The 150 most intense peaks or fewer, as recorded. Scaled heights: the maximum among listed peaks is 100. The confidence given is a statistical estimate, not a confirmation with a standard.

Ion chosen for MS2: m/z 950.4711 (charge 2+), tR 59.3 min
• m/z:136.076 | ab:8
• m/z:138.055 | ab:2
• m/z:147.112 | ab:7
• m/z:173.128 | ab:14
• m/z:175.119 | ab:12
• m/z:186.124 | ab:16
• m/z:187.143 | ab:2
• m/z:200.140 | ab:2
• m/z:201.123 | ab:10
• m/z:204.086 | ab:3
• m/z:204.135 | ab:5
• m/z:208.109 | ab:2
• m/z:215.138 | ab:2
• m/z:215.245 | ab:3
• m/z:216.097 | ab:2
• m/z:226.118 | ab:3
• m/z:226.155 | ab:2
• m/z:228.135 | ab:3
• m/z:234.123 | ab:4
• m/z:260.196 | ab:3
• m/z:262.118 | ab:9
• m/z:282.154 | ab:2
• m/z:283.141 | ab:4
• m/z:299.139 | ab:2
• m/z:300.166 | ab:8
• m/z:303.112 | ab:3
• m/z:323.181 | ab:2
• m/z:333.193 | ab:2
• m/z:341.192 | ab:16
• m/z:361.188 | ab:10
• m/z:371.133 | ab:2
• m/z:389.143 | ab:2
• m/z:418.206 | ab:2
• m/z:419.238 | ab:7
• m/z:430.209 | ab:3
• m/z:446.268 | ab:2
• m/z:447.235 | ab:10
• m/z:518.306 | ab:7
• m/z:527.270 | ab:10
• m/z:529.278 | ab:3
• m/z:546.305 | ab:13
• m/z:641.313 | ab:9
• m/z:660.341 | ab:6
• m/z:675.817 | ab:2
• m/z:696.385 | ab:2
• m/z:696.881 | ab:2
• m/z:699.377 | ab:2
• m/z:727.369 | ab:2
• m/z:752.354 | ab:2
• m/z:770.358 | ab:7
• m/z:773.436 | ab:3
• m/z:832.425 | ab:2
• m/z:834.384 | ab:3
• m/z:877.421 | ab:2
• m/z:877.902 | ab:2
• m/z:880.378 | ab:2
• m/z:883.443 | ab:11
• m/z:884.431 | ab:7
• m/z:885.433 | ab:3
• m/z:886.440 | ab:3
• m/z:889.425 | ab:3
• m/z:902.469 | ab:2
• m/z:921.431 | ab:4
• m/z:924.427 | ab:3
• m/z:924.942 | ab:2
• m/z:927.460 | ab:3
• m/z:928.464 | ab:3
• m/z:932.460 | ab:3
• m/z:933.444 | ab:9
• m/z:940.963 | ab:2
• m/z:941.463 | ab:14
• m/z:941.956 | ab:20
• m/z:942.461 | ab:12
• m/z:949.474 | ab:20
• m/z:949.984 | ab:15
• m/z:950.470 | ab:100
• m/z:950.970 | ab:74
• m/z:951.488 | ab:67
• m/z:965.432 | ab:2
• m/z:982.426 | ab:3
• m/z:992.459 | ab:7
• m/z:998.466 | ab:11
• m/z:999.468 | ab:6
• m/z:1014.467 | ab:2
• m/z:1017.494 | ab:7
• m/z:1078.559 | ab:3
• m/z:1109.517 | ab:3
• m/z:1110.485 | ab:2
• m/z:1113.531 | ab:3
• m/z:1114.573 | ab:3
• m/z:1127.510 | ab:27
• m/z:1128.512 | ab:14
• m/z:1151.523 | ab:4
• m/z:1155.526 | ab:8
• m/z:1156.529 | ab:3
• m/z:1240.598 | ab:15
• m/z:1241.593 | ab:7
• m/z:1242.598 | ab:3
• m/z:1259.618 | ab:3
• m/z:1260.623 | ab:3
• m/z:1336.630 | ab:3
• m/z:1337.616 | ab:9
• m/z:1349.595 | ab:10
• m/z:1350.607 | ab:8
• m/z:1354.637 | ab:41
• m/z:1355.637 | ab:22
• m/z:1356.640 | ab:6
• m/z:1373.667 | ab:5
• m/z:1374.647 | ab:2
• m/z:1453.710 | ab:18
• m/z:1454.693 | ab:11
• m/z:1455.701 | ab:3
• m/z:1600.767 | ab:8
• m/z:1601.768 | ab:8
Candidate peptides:
#1 GKNFVNIEDLENWHGK (very high)
PTMs: none
Mass error: +0.1 ppm
Protein match: transketolase (100115215, A0A7M7G1J0)
Protein positions: 248-263
Species: Nasonia vitripennis
Observed mass: 1898.928 Da
Order taken from the database: G1-K2
Explained peaks: y1 147.112 | b2 186.124 | internal-NI-CO 200.140 | y2 204.135 | internal-NI 228.135 | internal-NF-CO 234.123 | internal-NF 262.118 | b3-H2O 282.154 | b3-NH3 283.141 | b3 300.166 | y3-H2O 323.181 | y3 341.192 | internal-NFV 361.188 | a4 419.238 | b4-NH3 430.209 | b4 447.235 | a5 518.306 | y4 527.270 | b5-NH3 529.278 | b5 546.305 | y5 641.313 | b6 660.341 | y12++ 727.369 | y6-H2O 752.354 | y6 770.358 | b7 773.436 | b15++ 877.421 | y7 883.443 | b8 902.469 | parent-H2O++ 941.463 | parent-NH3++ 941.956 | parent-NH3++ iso1 942.461 | parent++ 950.470 | parent++ iso1 950.970 | y8 998.466 | y8 iso1 999.468 | b9 1017.494 | y9-H2O 1109.517 | y9-NH3 1110.485 | y9 1127.510 | y9 iso1 1128.512 | y10 1240.598 | y10 iso1 1241.593 | y10 iso2 1242.598 | b11 1259.618 | b11 iso1 1260.623 | y11-H2O 1336.630 | y11-NH3 1337.616 | y11 1354.637 | y11 iso1 1355.637 | y11 iso2 1356.640 | b12 1373.667 | y12 1453.710 | y13 1600.767 | y13 iso1 1601.768

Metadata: The sample was obtained from Nasonia vitripennis. The peptides come from proteins digested with trypsin. Spectra from Q Exactive HF.